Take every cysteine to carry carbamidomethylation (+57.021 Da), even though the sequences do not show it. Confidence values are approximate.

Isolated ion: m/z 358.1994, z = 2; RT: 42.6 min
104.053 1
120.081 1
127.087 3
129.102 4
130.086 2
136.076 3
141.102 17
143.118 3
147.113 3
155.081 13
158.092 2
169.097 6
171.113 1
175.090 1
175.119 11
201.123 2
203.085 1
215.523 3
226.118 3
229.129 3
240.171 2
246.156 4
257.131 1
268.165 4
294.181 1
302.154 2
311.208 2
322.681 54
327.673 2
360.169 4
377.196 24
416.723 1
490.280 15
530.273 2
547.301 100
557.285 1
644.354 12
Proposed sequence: APGIMAR
Conf.: 99%
Lower-ranked matches: -
Modified residues: none
Elemental formula: C30H54N10O8S
Monoisotopic mass: 714.3847 Da
Mass error: -0.6 ppm
Share of listed intensity explained: 91%
Bonds covered: 6 of 6
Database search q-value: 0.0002
Precursor neutral mass: 714.384 Da
Identified fragments: 104.053 M immonium, 127.087 internal PG-CO, 141.102 a2, 143.118 internal GI-CO, 155.081 internal PG, 158.092 y1-NH3, 169.097 b2, 171.113 internal GI, 175.090 internal MA-CO, 175.119 y1, 203.085 internal MA, 226.118 b3, 229.129 y2-NH3, 246.156 y2, 268.165 internal PGI, 302.154 internal GIM, 322.681 y6 2+, 360.169 y3-NH3, 377.196 y3, 490.280 y4, 530.273 y5-NH3, 547.301 y5, 644.354 y6

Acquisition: The sample material stems from Nautilia sp. PV-1. Conditions of this sample: strain: PV-1; material: cells; genome: NZ_CP026530. Protein digestion was performed with trypsin. Instrument for these spectra: Q Exactive HF.